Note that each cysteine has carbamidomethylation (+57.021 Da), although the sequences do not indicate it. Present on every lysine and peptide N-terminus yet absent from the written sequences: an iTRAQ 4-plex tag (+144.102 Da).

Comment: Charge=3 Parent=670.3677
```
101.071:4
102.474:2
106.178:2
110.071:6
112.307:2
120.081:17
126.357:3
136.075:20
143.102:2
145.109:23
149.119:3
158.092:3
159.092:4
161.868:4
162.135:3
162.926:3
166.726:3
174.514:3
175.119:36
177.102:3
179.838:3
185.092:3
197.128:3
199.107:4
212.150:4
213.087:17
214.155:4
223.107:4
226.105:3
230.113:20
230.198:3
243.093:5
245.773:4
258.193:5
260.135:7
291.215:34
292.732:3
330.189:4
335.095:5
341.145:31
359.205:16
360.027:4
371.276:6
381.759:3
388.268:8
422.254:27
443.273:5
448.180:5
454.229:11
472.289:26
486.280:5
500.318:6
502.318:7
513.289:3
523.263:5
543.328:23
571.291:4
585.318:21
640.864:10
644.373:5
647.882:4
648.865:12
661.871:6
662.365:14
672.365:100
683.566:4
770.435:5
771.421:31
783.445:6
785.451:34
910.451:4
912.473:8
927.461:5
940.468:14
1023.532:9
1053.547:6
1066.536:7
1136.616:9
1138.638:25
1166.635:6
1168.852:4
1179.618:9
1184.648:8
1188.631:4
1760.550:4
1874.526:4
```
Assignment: DVLAEIPDQLVSYMK [confident, 99%]
Formula: C85[13C]6H149N19[15N]2O27S; Precursor mass error: +0.9 ppm; Explained intensity: 48%; Bond coverage: 10 of 14; Species: Mus musculus; Observed mass: 2008.081 Da; Order not fixed by the main ion series: P7-L10, V11-S12
Peak annotations:
101.071	imm. Q
136.075	imm. Y
145.109	cleaved tag
260.135	b1
291.215	y1
341.145	int. PDQ
359.205	b2
422.254	y2
454.229	int. IPDQ
472.289	b3
543.328	b4
585.318	y3
644.373	a5
672.365	b5
771.421	y5
785.451	b6

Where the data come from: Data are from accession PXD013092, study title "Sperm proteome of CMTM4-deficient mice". The sample was obtained from Mus musculus. Recorded for this sample: material: sperm; itraq mix: Cmtm4 knockout and wild type. The protein sample was treated with trypsin for digestion. Which instrument? Q Exactive.